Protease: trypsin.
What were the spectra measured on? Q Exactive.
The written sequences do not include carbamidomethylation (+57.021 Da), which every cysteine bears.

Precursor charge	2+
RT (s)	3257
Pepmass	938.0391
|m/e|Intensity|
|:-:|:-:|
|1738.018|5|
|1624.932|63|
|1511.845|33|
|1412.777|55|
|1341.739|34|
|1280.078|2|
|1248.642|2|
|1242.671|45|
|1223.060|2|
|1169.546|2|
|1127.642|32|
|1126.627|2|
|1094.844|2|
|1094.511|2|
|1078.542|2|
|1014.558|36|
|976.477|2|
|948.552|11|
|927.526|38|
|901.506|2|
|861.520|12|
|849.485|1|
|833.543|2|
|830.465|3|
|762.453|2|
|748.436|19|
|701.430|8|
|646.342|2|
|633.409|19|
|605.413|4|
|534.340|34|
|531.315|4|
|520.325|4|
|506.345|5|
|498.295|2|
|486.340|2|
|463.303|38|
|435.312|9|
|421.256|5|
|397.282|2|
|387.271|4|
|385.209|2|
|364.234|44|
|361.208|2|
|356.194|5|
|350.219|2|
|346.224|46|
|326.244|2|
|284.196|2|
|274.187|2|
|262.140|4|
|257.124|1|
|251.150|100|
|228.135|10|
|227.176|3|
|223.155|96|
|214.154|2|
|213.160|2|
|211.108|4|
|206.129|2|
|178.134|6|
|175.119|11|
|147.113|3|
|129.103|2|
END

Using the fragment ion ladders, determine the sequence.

Precursor at m/z 938.0391 and 2+, hence neutral mass 1874.064 Da.

Reading from the C-terminal end, the y series starts at water plus a proton (19.018):
y1 175.119: +156.101 = R
y2 274.187: +99.068 = V
y3 387.271: +113.084 = L/I
y4 486.340: +99.069 = V
y6 701.430: +215.090 = a gap, perhaps N + T, or Q + S
y7 830.465: +129.035 = E
y8 927.526: +97.061 = P
y9 1014.558: +87.032 = S
y10 1127.642: +113.084 = L/I
y11 1242.671: +115.029 = D
y12 1341.739: +99.068 = V
y13 1412.777: +71.038 = A
y14 1511.845: +99.068 = V
y15 1624.932: +113.087 = L/I
y16 1738.018: +113.086 = L/I
Last y -> MH+ (whole peptide): 137.05 = H

From a start of one proton (1.007), the b ions read from the N-terminal end:
b2 251.150: +250.143 = a gap, perhaps H + L/I
b3 364.234: +113.084 = L/I
b4 463.303: +99.069 = V
b5 534.340: +71.037 = A
b6 633.409: +99.069 = V
b7 748.436: +115.027 = D
b8 861.520: +113.084 = L/I
b9 948.552: +87.032 = S

Combined: HLLVAVDLSPE(215.090 Da)VLVR. These steps give only the mass of each gap. Read L as L or I.

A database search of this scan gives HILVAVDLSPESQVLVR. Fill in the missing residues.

215.090 Da is SQ, whose residues add up to 215.091.
Whole peptide: calculated 1874.063 Da, measured 1874.064.

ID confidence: almost certain, 99%
Interpreted peaks: b2 251.150 | a2 223.155 | y15 1624.932 | y13 1412.777 | b3-18 346.224 | y11 1242.671 | b3 364.234 | b4 463.303 | y8 927.526 | y9 1014.558 | b5 534.340 | y12 1341.739 | y14 1511.845 | y10 1127.642 | b6 633.409 | b7 748.436 | b8 861.520 | y1 175.119 | b9 948.552 | internal-QV 228.135 | a4 435.312 | y6 701.430 | a5 506.345 | y16 1738.018 | a6 605.413 | y3 387.271 | y7 830.465 | internal-IL 227.176 | y2 274.187 | internal-LVA 284.196 | internal-LV 213.160 | internal-ILVA 397.282 | y4 486.340 | internal-VAVD 385.209 | internal-ILV 326.244